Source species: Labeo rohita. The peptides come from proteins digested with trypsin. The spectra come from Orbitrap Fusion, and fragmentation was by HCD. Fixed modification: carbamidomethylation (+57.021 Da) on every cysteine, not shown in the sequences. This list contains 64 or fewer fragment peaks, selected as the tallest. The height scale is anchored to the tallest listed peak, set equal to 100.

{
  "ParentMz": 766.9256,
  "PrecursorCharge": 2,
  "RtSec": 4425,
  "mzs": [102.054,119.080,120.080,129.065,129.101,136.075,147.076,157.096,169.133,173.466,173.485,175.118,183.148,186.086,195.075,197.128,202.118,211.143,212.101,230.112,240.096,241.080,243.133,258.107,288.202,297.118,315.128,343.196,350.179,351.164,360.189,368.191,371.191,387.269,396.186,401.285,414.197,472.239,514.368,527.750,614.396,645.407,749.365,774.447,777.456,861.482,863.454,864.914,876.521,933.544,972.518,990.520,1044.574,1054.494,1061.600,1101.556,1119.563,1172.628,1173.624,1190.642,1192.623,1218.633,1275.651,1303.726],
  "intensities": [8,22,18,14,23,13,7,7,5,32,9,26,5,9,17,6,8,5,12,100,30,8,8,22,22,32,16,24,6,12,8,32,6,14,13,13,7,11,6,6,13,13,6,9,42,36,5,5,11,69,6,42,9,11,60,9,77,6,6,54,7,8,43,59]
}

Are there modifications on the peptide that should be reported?
No.

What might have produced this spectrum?
TQLEQGVYNIVLR (high, 99%)

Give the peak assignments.
Imm-E (102.054), internal-GV-28 (129.101), Imm-Y (136.075), internal-GV (157.096), y1 (175.118), internal-QG (186.086), a2 (202.118), b2-18 (212.101), b2 (230.112), internal-EQ-18 (240.096), internal-LE (243.133), internal-EQ (258.107), y2 (288.202), internal-EQG-18 (297.118), internal-EQG (315.128), b3 (343.196), internal-QLE (371.191), y3 (387.269), internal-EQGV (414.197), b4 (472.239), y5 (614.396), y6 (777.456), y7 (876.521), y8 (933.544), y9-17 (1044.574), y9 (1061.600), y10-18 (1172.628), y10-17 (1173.624), y10 (1190.642), y11 (1303.726)

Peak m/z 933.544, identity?
The signal at m/z 933.544 corresponds to y8, namely the last 8 residues (GVYNIVLR), charge 1+.

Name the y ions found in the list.
y1, y2, y3, y5, y6, y7, y8, y9, y10 and y11.